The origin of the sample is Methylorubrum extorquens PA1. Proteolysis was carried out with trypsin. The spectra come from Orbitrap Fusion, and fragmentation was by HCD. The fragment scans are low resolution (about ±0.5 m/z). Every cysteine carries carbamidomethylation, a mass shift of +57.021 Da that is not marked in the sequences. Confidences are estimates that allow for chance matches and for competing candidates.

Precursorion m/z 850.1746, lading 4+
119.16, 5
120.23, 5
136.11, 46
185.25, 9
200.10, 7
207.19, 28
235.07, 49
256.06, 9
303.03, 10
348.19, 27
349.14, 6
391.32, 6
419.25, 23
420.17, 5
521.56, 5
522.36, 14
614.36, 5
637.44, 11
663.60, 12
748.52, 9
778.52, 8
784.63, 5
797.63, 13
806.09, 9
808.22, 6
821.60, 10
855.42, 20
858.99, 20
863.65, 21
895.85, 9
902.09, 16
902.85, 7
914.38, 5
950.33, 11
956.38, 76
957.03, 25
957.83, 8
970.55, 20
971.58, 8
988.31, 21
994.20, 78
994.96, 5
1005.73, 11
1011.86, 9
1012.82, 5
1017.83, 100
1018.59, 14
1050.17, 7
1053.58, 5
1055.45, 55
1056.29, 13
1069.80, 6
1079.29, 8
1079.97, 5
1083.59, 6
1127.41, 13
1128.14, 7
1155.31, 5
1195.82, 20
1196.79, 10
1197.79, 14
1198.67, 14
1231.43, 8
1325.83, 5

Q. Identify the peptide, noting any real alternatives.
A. YALALYELAHDQGQVDDVAKNLDAFDALYR [99%]

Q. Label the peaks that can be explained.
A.
* 136.11 = imm. Y
* 207.19 = a2
* 235.07 = b2
* 348.19 = b3
* 391.32 = a4
* 419.25 = b4
* 420.17 = b4 isotope
* 522.36 = y4
* 637.44 = y5
* 663.60 = y11 2+
* 748.52 = y13 2+
* 797.63 = y21 3+
* 806.09 = y14 2+
* 855.42 = y7
* 858.99 = y23 3+
* 863.65 = y15 2+
* 902.09 = y24 3+
* 956.38 = y25 3+
* 970.55 = y8
* 971.58 = y8 isotope
* 994.20 = y26 3+
* 1005.73 = y18 2+
* 1017.83 = y27 3+
* 1055.45 = y28 3+
* 1083.59 = y9
* 1127.41 = y20 2+
* 1195.82 = y21 2+
* 1231.43 = y22 2+
* 1325.83 = y11

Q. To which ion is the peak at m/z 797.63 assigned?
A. The annotation at m/z 797.63 is y21 3+, which stands for the last 21 residues (HDQGQVDDVAKNLDAFDALYR), charge 3+.